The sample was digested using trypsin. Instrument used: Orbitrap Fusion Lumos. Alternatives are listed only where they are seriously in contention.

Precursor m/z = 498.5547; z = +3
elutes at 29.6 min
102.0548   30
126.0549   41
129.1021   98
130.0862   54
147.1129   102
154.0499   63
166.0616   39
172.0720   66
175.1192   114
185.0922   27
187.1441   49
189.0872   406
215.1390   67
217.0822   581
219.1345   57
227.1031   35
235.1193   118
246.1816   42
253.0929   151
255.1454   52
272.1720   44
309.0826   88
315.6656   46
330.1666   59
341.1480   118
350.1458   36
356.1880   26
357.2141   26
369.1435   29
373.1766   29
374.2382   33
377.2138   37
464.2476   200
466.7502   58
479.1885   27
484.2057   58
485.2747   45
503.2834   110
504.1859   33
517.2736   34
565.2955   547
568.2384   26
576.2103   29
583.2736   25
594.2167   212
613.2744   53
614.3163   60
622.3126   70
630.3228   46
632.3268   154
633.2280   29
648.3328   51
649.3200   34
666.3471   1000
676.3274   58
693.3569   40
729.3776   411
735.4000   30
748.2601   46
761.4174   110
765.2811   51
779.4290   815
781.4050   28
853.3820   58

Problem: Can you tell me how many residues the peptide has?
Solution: Its length is 13 residues.

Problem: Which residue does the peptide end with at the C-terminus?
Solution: K = lysine.

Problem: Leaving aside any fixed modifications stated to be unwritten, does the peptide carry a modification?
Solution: Negative.

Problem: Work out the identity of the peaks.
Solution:
147.1129: y1
246.1816: y2
374.2382: y3
503.2834: y4
632.3268: y5
729.3776: y6
613.2744: y10++
172.0720: b2
765.2811: b7
129.1021: y1-H2O
130.0862: y1-NH3
357.2141: y3-NH3
485.2747: y4-H2O
614.3163: y5-H2O
356.1880: y6-H2O++
504.1859: b5-NH3
633.2280: b6-NH3
748.2601: b7-NH3
102.0548: immonium E

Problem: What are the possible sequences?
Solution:
1. GNPHDEDPEEQVK | 99%
Apparently also in the isolation window: SELTTSTTR/2 at m/z 498.25, with y1 175.1192, b2 217.0822, b3 330.1666, y3 377.2138, y4 464.2476, y5 565.2955, y6 666.3471, y7 779.4290